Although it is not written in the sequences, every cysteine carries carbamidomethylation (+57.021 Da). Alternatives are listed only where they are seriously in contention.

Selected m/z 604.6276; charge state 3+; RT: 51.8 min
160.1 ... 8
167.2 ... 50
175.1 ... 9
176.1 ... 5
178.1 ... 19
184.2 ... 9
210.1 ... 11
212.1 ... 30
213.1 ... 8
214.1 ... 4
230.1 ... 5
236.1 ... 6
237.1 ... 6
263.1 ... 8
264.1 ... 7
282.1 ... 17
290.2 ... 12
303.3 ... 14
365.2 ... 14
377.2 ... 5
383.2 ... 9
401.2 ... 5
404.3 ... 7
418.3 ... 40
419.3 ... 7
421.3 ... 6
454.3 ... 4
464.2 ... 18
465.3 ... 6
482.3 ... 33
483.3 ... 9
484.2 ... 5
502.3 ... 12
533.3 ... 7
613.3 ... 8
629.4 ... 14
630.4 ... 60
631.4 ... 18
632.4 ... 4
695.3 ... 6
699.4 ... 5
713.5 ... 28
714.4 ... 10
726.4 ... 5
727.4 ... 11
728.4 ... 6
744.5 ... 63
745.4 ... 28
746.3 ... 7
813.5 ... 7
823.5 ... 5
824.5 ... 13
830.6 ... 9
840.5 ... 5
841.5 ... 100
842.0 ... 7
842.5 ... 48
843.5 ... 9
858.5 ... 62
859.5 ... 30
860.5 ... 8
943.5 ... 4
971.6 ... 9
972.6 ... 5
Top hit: QSGEARDPSRVPGDGGAR
Match confidence: 35%
Next best: HERCEELLNQALSGR, probability 20%
More than one sequence is compatible with the scan.
Marked peaks (first sequence): y1 = 175.1, y3 = 303.3, y10 = 971.6, b7 = 744.5, b8 = 841.5, b8(2+) = 421.3, b7-H2O = 726.4, b8-H2O = 823.5, b8-NH3 = 824.5, a8 = 813.5, y7 or b6 = 629.4, b7 13C = 745.4, y10 13C = 972.6

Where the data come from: The protein sample was treated with trypsin for digestion. Fragmentation type: HCD. Fragment masses are of low resolution, good to about 0.5 m/z.